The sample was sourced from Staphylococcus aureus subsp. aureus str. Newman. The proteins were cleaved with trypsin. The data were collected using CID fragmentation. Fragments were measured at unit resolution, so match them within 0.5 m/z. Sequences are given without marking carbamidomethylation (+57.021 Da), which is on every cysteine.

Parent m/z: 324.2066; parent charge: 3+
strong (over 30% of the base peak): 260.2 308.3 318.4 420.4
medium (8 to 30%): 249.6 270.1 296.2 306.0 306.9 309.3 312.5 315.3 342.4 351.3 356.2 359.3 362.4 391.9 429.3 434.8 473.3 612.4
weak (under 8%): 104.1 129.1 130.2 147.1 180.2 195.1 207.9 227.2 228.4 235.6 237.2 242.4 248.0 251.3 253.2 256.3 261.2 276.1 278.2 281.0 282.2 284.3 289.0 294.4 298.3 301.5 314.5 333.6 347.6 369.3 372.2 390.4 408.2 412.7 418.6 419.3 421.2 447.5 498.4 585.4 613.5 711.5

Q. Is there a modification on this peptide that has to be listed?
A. No, there is none to report.

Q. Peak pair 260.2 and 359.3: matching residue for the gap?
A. The two peaks differ by 99.1; this matches valine (V), residue mass 99.1.

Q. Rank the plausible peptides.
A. IRVENVLK
Probability: 99%

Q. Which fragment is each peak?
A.
129.1	y_1-H2O
147.1	y_1
237.2	y_4(2+)
249.6	b_4(2+)
253.2	b_2-NH3
260.2	y_2
270.1	b_2
306.9	b_5(2+)
318.4	precursor-H2O(3+)
351.3	y_6(2+) or b_3-H2O
356.2	b_6(2+)
359.3	y_3
369.3	b_3
420.4	y_7-H2O(2+)
429.3	y_7(2+)
473.3	y_4
498.4	b_4
612.4	b_5
613.5	b_5 13C
711.5	b_6

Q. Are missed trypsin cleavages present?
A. 1 missed, following R2.

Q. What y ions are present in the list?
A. y1, y2, y3, y4 and y7.